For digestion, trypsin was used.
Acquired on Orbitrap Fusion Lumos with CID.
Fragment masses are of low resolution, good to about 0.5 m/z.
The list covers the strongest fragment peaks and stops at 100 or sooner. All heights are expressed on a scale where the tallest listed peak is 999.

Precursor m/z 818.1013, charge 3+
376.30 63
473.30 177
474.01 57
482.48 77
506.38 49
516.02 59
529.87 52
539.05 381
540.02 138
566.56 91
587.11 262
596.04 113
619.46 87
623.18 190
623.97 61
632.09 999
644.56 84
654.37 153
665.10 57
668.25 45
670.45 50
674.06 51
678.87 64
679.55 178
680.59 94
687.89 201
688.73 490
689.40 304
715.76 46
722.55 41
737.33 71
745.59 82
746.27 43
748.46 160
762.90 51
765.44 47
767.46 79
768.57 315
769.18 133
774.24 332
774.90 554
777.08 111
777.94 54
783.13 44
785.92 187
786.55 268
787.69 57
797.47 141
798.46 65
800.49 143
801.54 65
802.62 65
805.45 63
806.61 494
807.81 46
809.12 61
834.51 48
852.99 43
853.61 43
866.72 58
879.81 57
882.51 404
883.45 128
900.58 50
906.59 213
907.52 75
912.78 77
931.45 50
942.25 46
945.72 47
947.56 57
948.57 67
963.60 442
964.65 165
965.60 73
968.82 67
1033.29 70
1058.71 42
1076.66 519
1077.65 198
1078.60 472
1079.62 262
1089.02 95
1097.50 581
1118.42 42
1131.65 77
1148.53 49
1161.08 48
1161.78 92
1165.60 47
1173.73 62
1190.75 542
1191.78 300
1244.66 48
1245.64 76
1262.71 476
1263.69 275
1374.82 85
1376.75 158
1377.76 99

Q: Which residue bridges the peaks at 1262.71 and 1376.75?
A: The match is asparagine (N): gap 114.04, residue mass 114.04.

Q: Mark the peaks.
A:
m/z 654.37: y5
m/z 767.46: y6
m/z 882.51: y7
m/z 1078.60: y9
m/z 1165.60: y10
m/z 1262.71: y11
m/z 632.09: y11++
m/z 1376.75: y12
m/z 688.73: y12++
m/z 745.59: y13++
m/z 774.24: y14++
m/z 852.99: y16++
m/z 506.38: b2
m/z 619.46: b3
m/z 748.46: b4
m/z 805.45: b5
m/z 906.59: b6
m/z 963.60: b7
m/z 1076.66: b8
m/z 539.05: b8++
m/z 1190.75: b9
m/z 596.04: b9++
m/z 644.56: b10++
m/z 1374.82: b11
m/z 687.89: b11++
m/z 785.92: b13++
m/z 1033.29: b17++
m/z 1097.50: b18++
m/z 1244.66: y11-H2O
m/z 1058.71: b8-H2O
m/z 1173.73: b9-NH3
m/z 777.08: b13-H2O++
m/z 883.45: y7 isotope
m/z 907.52: b6 isotope
m/z 964.65: b7 isotope
m/z 1077.65: b8 isotope
m/z 1079.62: y9 isotope
m/z 1191.78: b9 isotope
m/z 1263.69: y11 isotope
m/z 1377.76: y12 isotope

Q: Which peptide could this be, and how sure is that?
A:
1) [TMT6plex]-LYLEGTGINPSPVDLHEQQL 0.99

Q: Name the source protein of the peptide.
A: NAD kinase 2, mitochondrial (Nadk2, Q1HCL7), residues 207 to 226.

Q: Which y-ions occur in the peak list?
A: y5, y6, y7, y9, y10, y11, y12, y13, y14 and y16.